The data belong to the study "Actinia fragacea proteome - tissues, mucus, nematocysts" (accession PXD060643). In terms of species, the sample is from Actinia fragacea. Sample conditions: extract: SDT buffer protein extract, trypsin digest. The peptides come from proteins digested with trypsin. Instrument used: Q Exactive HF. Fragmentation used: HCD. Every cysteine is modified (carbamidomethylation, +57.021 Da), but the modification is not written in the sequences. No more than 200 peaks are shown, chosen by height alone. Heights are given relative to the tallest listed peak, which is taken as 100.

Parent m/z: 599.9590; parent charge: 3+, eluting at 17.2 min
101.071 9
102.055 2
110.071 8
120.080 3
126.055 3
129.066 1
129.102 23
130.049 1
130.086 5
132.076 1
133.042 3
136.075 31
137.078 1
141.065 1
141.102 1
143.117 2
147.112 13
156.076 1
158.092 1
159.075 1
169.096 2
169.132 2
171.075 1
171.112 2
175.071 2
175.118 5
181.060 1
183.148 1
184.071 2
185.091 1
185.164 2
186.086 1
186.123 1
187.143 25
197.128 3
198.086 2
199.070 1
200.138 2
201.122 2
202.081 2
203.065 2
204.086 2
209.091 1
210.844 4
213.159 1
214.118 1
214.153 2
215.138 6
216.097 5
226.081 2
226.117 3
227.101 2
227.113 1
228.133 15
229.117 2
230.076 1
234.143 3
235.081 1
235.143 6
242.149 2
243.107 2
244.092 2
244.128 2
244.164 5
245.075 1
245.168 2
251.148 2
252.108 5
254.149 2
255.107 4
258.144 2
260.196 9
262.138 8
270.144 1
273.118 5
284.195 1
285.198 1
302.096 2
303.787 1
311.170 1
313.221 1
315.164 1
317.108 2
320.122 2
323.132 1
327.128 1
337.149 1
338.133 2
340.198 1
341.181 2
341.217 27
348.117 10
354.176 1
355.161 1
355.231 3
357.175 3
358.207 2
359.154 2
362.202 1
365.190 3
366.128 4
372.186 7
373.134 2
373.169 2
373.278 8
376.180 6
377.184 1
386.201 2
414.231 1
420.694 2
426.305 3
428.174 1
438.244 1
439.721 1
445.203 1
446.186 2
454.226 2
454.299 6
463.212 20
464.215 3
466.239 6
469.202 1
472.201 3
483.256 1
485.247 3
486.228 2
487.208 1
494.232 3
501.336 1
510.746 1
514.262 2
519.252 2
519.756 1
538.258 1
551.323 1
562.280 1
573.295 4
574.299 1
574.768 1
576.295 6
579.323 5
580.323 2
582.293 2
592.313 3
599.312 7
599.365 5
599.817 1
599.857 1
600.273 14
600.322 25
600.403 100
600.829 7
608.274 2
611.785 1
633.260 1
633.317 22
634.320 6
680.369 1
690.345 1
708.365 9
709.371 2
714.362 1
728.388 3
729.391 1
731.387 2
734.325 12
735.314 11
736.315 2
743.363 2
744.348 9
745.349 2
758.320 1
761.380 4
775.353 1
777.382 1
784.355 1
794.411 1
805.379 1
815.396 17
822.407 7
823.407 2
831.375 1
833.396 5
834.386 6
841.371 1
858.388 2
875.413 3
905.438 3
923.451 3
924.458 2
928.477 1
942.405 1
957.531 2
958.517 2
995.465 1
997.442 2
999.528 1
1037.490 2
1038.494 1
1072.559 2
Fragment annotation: 101.07 (Q immonium), 102.06 (E immonium), 110.07 (H immonium), 129.10 (y1-H2O), 130.09 (y1-NH3), 147.11 (y1), 187.14 (a2), 197.13 (b2-H2O), 215.14 (b2), 244.13 (y2-H2O), 258.14 (int(GLS)), 262.14 (y2), 311.17 (b3-H2O), 315.16 (int(LSN)), 317.11 (int(SND)), 357.18 (int(LEN)), 359.15 (y3-NH3), 365.19 (int(INH)), 372.19 (y7-H2O^2), 376.18 (y3), 377.18 (y3 13C), 386.20 (int(QGLS)), 438.24 (a4), 445.20 (y4-H2O), 446.19 (y4-NH3), 463.21 (y4), 464.22 (y4 13C), 466.24 (b4), 494.23 (int(NHLE)), 519.25 (b9^2), 519.76 (b9^2 13C), 551.32 (a5), 574.77 (b10-NH3^2), 576.30 (y5), 579.32 (b5), 580.32 (b5 13C), 611.79 (b11^2), 633.32 (y6), 634.32 (y6 13C), 680.37 (a6), 708.37 (b6), 709.37 (b6 13C), 743.36 (y7-H2O), 744.35 (y7-NH3), 745.35 (y7-NH3 13C), 761.38 (y7), 794.41 (a7), 805.38 (b7-NH3), 822.41 (b7), 823.41 (b7 13C), 858.39 (y8-NH3), 875.41 (y8), 905.44 (b8-H2O), 923.45 (b8), 924.46 (b8 13C), 1037.49 (b9), 1038.49 (b9 13C)
Rank 1: TINHLENTNQGLSNDK
Confidence: secure, 99%
Mods: none
Chemical formula: C73H120N24O29
Monoisotopic mass: 1796.8653 Da
Precursor error: -5.6 ppm
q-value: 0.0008
Order not shown by the fragments: T1-I2, N3-H4